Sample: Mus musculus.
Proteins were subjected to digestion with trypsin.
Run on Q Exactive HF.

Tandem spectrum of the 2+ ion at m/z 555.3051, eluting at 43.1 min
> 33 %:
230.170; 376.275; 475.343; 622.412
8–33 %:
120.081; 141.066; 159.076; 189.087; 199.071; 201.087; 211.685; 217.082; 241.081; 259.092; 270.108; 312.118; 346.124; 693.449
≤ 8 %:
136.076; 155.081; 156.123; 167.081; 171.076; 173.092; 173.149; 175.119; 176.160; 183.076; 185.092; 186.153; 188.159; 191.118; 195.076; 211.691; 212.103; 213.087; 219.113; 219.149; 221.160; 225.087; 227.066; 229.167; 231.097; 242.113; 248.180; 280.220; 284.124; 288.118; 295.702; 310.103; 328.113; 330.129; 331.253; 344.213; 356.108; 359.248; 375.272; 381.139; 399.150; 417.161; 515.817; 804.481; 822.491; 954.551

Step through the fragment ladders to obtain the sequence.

At charge 2+, a precursor m/z of 555.3051 gives a neutral mass of 1108.596 Da.

In the y series, reading runs from the C-terminus and begins at water plus a proton (19.018):
y1 376.275: +357.257 = K(+229.16)
y2 475.343: +99.068 = V
y3 622.412: +147.069 = F
y4 693.449: +71.037 = A
y5 822.491: +129.042 = E
Gap between the last y ion and the whole peptide (MH+): 287.11 = a gap (could be T + W, in either order)

b series, reading in from the N-terminus, initial value a proton (1.007):
b2 159.076: +158.069 = a gap (could be A + S, or G + T, in either order)
b3 288.118: +129.042 = E
b4 417.161: +129.043 = E

What the steps support is (158.069 Da)EEAFVK(+229.16); they leave the rest open.

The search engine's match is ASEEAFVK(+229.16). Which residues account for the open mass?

AS accounts for the 158.069 gap (calc. 158.069).
Whole peptide: calculated 1108.597 Da, measured 1108.596.

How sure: 0.99
Peak annotations: y(1) (376.275), y(2) (475.343), y(3) (622.412), y(4) (693.449), y(5) (822.491), b(2) (159.076), b(3) (288.118), b(4) (417.161), y(1)-17 (359.248), y(5)-18 (804.481), b(2)-18 (141.066), b(3)-18 (270.108), b(4)-18 (399.150), int EA-28 (173.092), int EA-18 (183.076), int SE-28 (189.087), int AF-28 (191.118), int SE-18 (199.071), int EA (201.087), int SE (217.082), int AF (219.113), int EE-28 (231.097), int EE-18 (241.081), int EE (259.092), int EEA-18 (312.118), int SEE-18 (328.113), int EEA (330.129), int SEE (346.124), F immonium (120.081), cleaved tag (230.170)